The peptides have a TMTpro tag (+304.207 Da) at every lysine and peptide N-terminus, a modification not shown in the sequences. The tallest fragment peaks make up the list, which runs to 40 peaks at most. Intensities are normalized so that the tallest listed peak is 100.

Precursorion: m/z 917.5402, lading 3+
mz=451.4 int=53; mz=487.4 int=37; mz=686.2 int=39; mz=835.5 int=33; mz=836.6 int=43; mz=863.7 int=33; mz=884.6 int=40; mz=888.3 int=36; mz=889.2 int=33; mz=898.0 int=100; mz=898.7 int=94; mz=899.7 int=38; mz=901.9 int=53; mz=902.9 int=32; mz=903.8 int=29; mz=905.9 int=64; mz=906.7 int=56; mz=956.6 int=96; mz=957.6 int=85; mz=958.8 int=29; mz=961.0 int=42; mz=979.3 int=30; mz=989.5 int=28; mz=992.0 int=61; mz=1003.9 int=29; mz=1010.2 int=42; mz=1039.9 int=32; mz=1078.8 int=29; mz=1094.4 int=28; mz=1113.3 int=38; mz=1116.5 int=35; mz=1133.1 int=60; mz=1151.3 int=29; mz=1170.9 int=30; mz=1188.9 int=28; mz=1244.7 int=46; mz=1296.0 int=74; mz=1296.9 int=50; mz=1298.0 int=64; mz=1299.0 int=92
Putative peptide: AFEALLSNIVKPVASDIQAR
Assignment confidence: 90%
Mods: only the fixed ones; Formula: C112[13C]14H210N28[15N]4O35; Calculated mass: 2749.5987 Da; Error: +0.0 ppm; Explained intensity: 21%; Protein match: Fibronectin type-III domain-containing protein 3A (FNDC3A, Q9Y2H6); Residues the ladder does not order: A1-L5, S7-K11, P12-D16, I17-R20
Peak identities: 487.4 y4 | 836.6 b5 | 898.0 b11^2+ | 901.9 y14^2+ | 956.6 y9 | 1133.1 b16^2+

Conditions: The biological material was derived from Homo sapiens. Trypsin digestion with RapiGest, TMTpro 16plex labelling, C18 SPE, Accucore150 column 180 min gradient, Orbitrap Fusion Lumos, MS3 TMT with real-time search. Recorded for this sample: strain: HEK293T; material: cultured cells; extract: AHA-labelled newly synthesized proteins, streptavidin enrichment. Digestion was done with trypsin. Fragmentation by CID; spectra measured on Orbitrap Fusion Lumos. The fragment scans are low resolution (about ±0.5 m/z).